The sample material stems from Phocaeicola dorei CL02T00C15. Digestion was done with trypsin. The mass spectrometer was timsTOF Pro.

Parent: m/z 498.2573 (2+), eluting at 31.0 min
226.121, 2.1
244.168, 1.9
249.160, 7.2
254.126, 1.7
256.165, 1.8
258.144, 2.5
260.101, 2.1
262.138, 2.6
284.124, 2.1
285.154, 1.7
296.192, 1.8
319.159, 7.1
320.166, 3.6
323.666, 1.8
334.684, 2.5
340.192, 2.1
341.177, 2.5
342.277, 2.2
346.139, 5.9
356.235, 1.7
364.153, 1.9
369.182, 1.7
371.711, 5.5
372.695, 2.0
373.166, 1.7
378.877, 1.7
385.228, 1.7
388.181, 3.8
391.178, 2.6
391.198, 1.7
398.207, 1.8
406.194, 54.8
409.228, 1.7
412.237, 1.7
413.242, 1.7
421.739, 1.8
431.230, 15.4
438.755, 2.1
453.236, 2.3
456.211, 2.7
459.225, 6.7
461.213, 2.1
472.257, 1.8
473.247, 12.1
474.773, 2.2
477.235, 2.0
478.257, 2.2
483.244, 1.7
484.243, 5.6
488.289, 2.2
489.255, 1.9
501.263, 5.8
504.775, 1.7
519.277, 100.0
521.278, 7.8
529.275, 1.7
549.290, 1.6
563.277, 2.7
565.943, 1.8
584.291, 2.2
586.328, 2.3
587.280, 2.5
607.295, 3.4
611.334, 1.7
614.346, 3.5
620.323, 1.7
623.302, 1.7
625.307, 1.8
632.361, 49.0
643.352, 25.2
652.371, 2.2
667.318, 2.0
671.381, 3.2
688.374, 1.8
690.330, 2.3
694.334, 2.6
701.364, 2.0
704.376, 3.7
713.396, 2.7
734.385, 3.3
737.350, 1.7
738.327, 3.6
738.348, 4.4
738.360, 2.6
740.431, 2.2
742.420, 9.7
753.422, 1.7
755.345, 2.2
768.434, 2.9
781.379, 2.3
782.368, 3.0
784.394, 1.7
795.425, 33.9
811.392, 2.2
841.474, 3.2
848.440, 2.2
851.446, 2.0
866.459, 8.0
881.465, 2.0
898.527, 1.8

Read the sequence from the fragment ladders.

A neutral mass of 994.500 Da follows from the precursor at m/z 498.2573 with charge 2+.

y ions: C-terminus first, starting mass water plus a proton (19.018):
y2 262.138: +243.120 = maybe D + K, or G + W, or R + S; order not shown
y3 319.159: +57.021 = G
y4 406.194: +87.035 = S
y5 519.277: +113.083 = L/I
y6 632.361: +113.084 = L/I
y7 795.425: +163.064 = Y
y8 866.459: +71.034 = A
Delta (MH+ - last y): 129.05 = E

b series, reading in from the N-terminus, initial value a proton (1.007):
b ion 364.153: +363.146 = a stretch of undetermined residues
b ion 477.235: +113.082 = L/I

The steps fix EAYLLSG{243.120}, where a mass stands for residues that they leave open. L = Leu or Ile.

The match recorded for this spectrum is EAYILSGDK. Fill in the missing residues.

243.120: DK, 243.122 by calculation
Whole peptide: calculated 994.497 Da, measured 994.500.

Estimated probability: 0.99
Peak labels:
258.144 int LSG
262.138 y2
319.159 y3
346.139 b3-H2O
364.153 b3
388.181 y4-H2O
406.194 y4
459.225 b4-H2O
477.235 b4
489.255 prec-H2O²⁺
501.263 y5-H2O
519.277 y5
614.346 y6-H2O
632.361 y6
795.425 y7
848.440 y8-H2O
866.459 y8